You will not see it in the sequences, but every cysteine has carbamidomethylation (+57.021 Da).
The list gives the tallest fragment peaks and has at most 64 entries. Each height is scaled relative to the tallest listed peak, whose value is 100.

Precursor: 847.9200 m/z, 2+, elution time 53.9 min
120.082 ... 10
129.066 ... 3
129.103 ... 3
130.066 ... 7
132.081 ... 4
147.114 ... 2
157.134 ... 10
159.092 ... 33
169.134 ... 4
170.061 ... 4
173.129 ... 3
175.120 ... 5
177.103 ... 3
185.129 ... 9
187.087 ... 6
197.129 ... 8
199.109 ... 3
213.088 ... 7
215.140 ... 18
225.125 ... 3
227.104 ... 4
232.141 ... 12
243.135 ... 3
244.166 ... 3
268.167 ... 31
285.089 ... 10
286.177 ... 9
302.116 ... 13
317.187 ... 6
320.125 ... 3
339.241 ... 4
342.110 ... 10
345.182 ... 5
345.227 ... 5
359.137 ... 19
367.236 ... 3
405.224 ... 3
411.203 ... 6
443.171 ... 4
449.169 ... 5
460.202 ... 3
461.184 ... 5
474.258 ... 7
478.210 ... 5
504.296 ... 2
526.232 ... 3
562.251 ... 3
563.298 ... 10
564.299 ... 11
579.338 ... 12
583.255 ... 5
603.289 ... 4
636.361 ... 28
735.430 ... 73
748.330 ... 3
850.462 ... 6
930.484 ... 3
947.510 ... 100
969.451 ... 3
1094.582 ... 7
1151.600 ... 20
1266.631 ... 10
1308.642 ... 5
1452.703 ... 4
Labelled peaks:
mz,ion
175.120,y1
232.141,y2
345.227,y3
579.338,y5
636.361,y6
735.430,y7
850.462,y8
947.510,y9
474.258,y9++
1094.582,y10
1151.600,y11
1266.631,y12
1452.703,y13
243.135,b2
748.330,b6
930.484,y9-NH3
225.125,b2-H2O
411.203,b3-H2O
526.232,b4-H2O
583.255,b5-H2O
215.140,a2
213.088,int(PD)
302.116,int(WD)
320.125,int(DGF)
359.137,int(WDG)
405.224,int(GPHI)
603.289,int(PDVGPH)
120.082,imm F
159.092,imm W
Likeliest peptide: EIWDGFPDVGPHIGR, almost certain, 99%
Modified residues: none; Molecular formula: C78H111N21O22; Theoretical neutral mass: 1693.8213 Da; Mass error: +2.5 ppm; Cleavages seen: 12 of 14; Taxon: Homo sapiens; Measured neutral mass: 1693.825 Da; Residues whose order the peaks leave open: E1-I2, P11-H12

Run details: The sample derives from Homo sapiens. Ion dissociation was performed by HCD.